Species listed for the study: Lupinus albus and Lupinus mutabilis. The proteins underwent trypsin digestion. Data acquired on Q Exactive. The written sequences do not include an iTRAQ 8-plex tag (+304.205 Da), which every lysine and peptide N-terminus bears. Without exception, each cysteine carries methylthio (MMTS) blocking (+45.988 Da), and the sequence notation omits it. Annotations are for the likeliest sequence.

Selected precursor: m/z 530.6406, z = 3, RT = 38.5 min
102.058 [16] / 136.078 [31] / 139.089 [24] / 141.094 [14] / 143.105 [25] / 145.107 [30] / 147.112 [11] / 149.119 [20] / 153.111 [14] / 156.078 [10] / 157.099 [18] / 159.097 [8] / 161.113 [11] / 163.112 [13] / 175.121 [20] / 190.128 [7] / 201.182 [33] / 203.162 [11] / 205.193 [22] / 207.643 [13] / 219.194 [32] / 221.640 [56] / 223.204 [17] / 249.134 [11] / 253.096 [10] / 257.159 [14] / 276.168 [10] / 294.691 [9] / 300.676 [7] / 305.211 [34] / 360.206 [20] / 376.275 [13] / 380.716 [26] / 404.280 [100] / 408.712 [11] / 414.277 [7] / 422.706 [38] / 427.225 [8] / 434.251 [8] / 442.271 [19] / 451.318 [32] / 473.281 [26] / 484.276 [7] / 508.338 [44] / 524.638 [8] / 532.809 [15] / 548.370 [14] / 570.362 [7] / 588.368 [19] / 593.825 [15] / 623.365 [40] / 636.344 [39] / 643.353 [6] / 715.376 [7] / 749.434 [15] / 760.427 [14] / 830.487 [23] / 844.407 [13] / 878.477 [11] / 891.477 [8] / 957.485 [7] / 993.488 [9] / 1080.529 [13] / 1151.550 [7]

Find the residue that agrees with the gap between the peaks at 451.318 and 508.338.
Peak-to-peak difference 57.020; matches glycine (G), residue mass 57.021.

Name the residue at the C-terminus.
K = lysine.

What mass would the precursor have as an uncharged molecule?
The m/z less the proton mass (1.00728), all multiplied by 3, is 1588.900 Da.

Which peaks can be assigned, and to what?
b1 (404.280), y2 (508.338), y3 (623.365), whole tag (305.211), y1 (451.318), y4²⁺ (380.716), b5 (830.487), b3 (588.368), y8²⁺ (593.825), y4 (760.427), precursor-H2O³⁺ (524.638), b6²⁺ (484.276), b3-H2O (570.362)

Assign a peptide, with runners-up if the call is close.
1) VPSLEHN[Deamidated]GK: 0.99

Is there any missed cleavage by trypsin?
None present.

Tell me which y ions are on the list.
y1, y2, y3, y4 and y8.

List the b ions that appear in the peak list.
b1, b3, b5 and b6.